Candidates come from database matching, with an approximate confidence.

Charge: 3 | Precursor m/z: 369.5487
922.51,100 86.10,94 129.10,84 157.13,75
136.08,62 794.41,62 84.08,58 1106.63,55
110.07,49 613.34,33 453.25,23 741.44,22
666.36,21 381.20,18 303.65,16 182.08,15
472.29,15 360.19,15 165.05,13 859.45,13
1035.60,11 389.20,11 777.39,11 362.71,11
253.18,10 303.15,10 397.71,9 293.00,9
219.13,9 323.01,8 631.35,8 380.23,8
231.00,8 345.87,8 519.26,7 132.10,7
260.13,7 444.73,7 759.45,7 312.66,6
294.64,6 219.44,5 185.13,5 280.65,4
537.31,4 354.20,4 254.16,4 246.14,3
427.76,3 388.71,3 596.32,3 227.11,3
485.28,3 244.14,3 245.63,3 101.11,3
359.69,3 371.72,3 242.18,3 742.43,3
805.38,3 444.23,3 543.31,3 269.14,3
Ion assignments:
| m/z | ion |
|---|---|
| 84.08 | K-NH3 immonium |
| 86.10 | L/I immonium |
| 101.11 | K immonium |
| 136.08 | Y immonium |
| 157.13 | a2 |
| 182.08 | y1 |
| 185.13 | b2 |
| 242.18 | int. LK |
| 345.87 | y8 3+ |
| 388.71 | y6-H2O 2+ |
| 389.20 | y6-NH3 2+ |
| 397.71 | y6 2+ |
| 453.25 | y7-NH3 2+ |
| 485.28 | int. ERAK |
| 537.31 | y4 |
| 666.36 | y5 |
| 777.39 | y6-NH3 |
| 794.41 | y6 |
| 922.51 | y7 |
| 1035.60 | y8 |
| 1106.63 | precursor |
Candidate peptides:
1. ALKQERAKY: very high, 99%
Elemental formula: C49H83N15O14
Monoisotopic mass: 1105.6244 Da
Mass error: -0.1 ppm
Share of listed intensity explained: 58%
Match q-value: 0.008
Observed mass: 1105.624 Da

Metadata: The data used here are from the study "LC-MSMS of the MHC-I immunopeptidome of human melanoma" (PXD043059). Sample origin: Homo sapiens. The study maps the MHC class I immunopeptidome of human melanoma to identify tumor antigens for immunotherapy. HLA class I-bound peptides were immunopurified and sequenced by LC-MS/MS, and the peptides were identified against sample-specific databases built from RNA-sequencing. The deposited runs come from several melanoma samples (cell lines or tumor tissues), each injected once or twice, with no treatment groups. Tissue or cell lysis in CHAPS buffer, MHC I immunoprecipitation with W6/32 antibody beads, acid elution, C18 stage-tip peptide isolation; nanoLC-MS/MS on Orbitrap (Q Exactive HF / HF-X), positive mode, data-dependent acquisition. Sample details: extract: MHC class I immunoprecipitated peptides. Protease treatment was omitted before the peptides were measured.